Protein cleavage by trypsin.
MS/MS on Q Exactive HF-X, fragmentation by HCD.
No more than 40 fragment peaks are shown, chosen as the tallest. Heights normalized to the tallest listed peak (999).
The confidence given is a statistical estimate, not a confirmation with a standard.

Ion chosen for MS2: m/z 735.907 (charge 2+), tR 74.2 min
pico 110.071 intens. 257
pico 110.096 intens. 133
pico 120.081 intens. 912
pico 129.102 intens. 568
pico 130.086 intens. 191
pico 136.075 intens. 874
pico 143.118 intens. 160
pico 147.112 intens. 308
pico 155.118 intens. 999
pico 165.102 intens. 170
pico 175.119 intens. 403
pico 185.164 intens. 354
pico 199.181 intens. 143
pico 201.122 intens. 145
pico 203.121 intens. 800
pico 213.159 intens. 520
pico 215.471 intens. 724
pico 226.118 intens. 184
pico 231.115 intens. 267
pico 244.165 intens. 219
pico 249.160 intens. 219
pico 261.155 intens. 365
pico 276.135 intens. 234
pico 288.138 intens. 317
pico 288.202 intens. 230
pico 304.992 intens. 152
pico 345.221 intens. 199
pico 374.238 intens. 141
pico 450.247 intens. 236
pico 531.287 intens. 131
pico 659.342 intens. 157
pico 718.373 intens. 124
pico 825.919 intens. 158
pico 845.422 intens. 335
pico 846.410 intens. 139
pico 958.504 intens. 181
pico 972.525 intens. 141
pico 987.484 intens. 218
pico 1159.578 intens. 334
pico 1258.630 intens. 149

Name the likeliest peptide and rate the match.
- VLVSNIWQADGLR (0.99)

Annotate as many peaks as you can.
175.119 = y1; 185.164 = a2; 213.159 = b2; 288.202 = y2; 345.221 = y3; 531.287 = y5; 659.342 = y6; 845.422 = y7; 958.504 = y8; 1159.578 = y10; 1258.630 = y11